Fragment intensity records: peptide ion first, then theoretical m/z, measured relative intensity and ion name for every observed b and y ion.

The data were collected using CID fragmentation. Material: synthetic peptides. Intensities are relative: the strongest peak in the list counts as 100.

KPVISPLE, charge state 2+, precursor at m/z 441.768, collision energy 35
[148.060,34%] [y1]
[226.155,9%] [b2]
[261.145,8%] [y2]
[311.700,10%] [b6 2+]
[325.223,6%] [b3]
[358.197,23%] [y3]
[368.242,9%] [b7 2+]
[438.307,1%] [b4]
[525.340,22%] [b5]
[558.313,3%] [y5]
[622.392,7%] [b6]
[657.382,3%] [y6]
[735.476,100%] [b7]

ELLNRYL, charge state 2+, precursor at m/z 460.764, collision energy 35
[132.102,3%] [y1]
[243.134,8%] [b2]
[295.165,17%] [y2]
[339.700,33%] [y5 2+]
[356.218,3%] [b3]
[395.216,7%] [b6 2+]
[396.242,4%] [y6 2+]
[451.266,100%] [y3]
[565.309,50%] [y4]
[626.362,2%] [b5]
[678.393,21%] [y5]
[789.425,9%] [b6]

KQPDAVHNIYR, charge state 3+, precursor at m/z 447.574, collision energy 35
[175.119,1%] [y1]
[257.161,3%] [b2]
[338.182,4%] [y2]
[351.688,14%] [y5 2+]
[388.706,6%] [b7 2+]
[401.222,2%] [y6 2+]
[436.741,23%] [y7 2+]
[451.266,2%] [y3]
[469.241,3%] [b4]
[494.254,2%] [y8 2+]
[502.270,2%] [b9 2+]
[540.278,2%] [b5]
[542.780,100%] [y9 2+]
[565.309,15%] [y4]
[606.810,7%] [y10 2+]
[639.346,5%] [b6]
[702.368,7%] [y5]
[801.437,1%] [y6]

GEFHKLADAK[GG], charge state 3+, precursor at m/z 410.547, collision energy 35
[187.071,4%] [b2]
[261.156,2%] [y1]
[332.193,2%] [y2]
[334.140,1%] [b3]
[356.692,2%] [b6 2+]
[380.222,2%] [y6 2+]
[392.211,100%] [b7 2+]
[447.220,1%] [y3]
[448.751,3%] [y7 2+]
[449.725,28%] [b8 2+]
[471.199,2%] [b4]
[485.243,6%] [b9 2+]
[518.257,1%] [y4]
[522.285,14%] [y8 2+]
[586.807,15%] [y9 2+]
[712.378,1%] [b6]
[898.442,4%] [b8]

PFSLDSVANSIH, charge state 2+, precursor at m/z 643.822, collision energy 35
[245.128,19%] [b2]
[269.161,4%] [y2]
[332.160,21%] [b3]
[356.193,11%] [y3]
[445.245,8%] [b4]
[470.236,25%] [y4]
[541.273,62%] [y5]
[560.271,58%] [b5]
[595.296,8%] [y11 2+]
[727.373,64%] [y7]
[746.372,11%] [b7]
[817.409,9%] [b8]
[842.400,62%] [y8]
[931.452,8%] [b9]
[955.484,26%] [y9]
[1018.484,4%] [b10]
[1042.516,100%] [y10]
[1131.568,17%] [b11]
[1189.585,8%] [y11]

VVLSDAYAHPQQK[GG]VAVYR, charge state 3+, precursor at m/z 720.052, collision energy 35
[312.228,3%] [b3]
[399.260,2%] [b4]
[425.251,1%] [y6 2+]
[437.251,1%] [y3]
[508.288,3%] [y4]
[514.287,2%] [b5]
[585.324,3%] [b6]
[591.301,2%] [b11 2+]
[601.836,12%] [y9 2+]
[607.356,3%] [y5]
[670.365,7%] [y10 2+]
[705.884,8%] [y11 2+]
[748.388,1%] [b7]
[776.399,3%] [b13 2+]
[787.415,21%] [y12 2+]
[819.425,2%] [b8]
[822.934,18%] [y13 2+]
[825.934,1%] [b14 2+]
[849.494,2%] [y6]
[861.452,2%] [b15 2+]
[880.447,23%] [y14 2+]
[910.986,2%] [b16 2+]
[923.963,41%] [y15 2+]
[956.484,3%] [b9]
[977.553,1%] [y7]
[980.505,100%] [y16 2+]
[992.518,2%] [b17 2+]
[1030.040,5%] [y17 2+]
[1202.664,3%] [y9]

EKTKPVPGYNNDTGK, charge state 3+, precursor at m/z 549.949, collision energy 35
[305.182,19%] [y3]
[324.651,3%] [y6 2+]
[406.183,2%] [y7 2+]
[483.220,100%] [y9 2+]
[500.777,3%] [b9 2+]
[532.754,5%] [y10 2+]
[534.252,7%] [y5]
[581.280,5%] [y11 2+]
[645.328,7%] [y12 2+]
[648.295,14%] [y6]
[672.333,5%] [b12 2+]
[683.409,10%] [b6]
[695.852,29%] [y13 2+]
[751.368,3%] [b14 2+]
[811.358,5%] [y7]
[868.380,8%] [y8]
[965.432,12%] [y9]

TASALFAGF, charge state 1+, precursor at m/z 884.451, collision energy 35
[294.145,2%] [y3]
[331.161,1%] [b4]
[441.213,10%] [y4]
[444.245,10%] [b5]
[554.297,12%] [y5]
[591.314,30%] [b6]
[625.334,5%] [y6]
[662.351,47%] [b7]
[712.366,12%] [y7]
[719.372,100%] [b8]
[783.404,4%] [y8]

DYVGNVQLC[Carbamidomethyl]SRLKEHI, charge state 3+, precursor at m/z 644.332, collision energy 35
[279.098,9%] [b2]
[378.166,3%] [b3]
[521.777,3%] [y8 2+]
[578.319,3%] [y9 2+]
[691.882,4%] [y11 2+]
[748.904,6%] [y12 2+]
[777.414,100%] [y13 2+]
[826.949,36%] [y14 2+]
[900.446,2%] [b15 2+]